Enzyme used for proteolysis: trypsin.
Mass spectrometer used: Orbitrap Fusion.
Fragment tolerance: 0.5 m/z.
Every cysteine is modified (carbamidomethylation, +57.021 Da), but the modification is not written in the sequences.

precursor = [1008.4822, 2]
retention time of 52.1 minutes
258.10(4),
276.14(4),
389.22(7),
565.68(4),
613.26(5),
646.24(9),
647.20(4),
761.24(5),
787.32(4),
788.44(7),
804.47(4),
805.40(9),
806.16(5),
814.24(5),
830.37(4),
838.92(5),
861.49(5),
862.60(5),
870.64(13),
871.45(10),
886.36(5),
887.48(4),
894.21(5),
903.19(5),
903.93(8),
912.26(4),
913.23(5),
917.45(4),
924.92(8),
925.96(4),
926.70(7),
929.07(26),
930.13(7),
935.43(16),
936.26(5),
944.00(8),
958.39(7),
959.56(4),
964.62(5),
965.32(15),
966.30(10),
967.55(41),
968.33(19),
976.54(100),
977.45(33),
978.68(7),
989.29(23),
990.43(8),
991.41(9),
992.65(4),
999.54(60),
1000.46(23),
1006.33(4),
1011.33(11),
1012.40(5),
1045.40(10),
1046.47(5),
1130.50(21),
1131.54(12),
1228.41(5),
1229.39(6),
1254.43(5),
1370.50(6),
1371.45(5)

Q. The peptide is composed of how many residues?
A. Residues: 16.

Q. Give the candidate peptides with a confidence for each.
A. EM[+15.9949]IEKDQDHLDKEIEK
Probability: 0.98

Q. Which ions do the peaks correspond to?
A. [(258.10, "y2-H2O"), (276.14, "y2"), (389.22, "y3"), (646.24, "y5"), (761.24, "y6"), (870.64, "y14(2+)"), (944.00, "y15(2+)"), (999.54, "prec-H2O(2+)"), (1011.33, "y8"), (1012.40, "y8 13C"), (1370.50, "b11"), (1371.45, "b11 13C")]

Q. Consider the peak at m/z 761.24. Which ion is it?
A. The ion y6 accounts for m/z 761.24: the last 6 residues (DKEIEK), charge 1+.

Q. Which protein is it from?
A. p53 and DNA damage-regulated protein 1 (PDRG1, Q9NUG6), residues 75 to 90.

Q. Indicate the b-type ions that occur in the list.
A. b11.